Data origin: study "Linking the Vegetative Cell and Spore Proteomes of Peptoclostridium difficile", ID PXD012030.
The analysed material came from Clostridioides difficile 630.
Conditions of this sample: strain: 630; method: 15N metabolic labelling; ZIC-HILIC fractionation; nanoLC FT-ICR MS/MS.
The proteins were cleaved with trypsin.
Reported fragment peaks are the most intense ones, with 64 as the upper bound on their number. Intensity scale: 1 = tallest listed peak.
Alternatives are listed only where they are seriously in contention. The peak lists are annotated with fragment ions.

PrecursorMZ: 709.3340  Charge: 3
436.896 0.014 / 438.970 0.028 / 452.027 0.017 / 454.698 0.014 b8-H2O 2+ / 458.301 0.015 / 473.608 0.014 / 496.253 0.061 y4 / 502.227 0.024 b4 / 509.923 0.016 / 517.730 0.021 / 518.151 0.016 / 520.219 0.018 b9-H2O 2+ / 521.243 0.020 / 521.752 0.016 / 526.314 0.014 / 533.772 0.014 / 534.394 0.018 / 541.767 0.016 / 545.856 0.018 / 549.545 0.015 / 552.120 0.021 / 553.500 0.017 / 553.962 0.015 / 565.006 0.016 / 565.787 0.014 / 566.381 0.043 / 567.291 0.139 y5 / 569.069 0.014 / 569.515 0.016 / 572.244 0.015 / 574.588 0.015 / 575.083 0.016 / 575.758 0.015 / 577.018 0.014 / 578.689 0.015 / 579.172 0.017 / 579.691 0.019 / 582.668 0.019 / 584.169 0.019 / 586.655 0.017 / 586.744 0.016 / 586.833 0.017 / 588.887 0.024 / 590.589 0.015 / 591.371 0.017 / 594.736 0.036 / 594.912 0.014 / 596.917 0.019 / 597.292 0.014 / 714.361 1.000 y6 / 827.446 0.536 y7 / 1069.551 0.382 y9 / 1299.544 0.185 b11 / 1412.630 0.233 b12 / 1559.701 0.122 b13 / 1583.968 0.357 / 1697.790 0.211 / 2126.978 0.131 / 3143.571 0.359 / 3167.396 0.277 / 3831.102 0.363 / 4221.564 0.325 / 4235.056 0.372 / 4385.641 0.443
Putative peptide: TREDHADTMNQLFAAYSR
Confidence: 0.90
Modified residues: none | Molecular formula: C89H136N28O31S | Calculated monoisotopic mass: 2124.9647 Da | Share of listed intensity explained: 43% | Species: Clostridioides difficile | Neutral mass: 2124.980 Da | Order not shown by the fragments: T1-D4, H5-M9, N10-Q11, A15-R18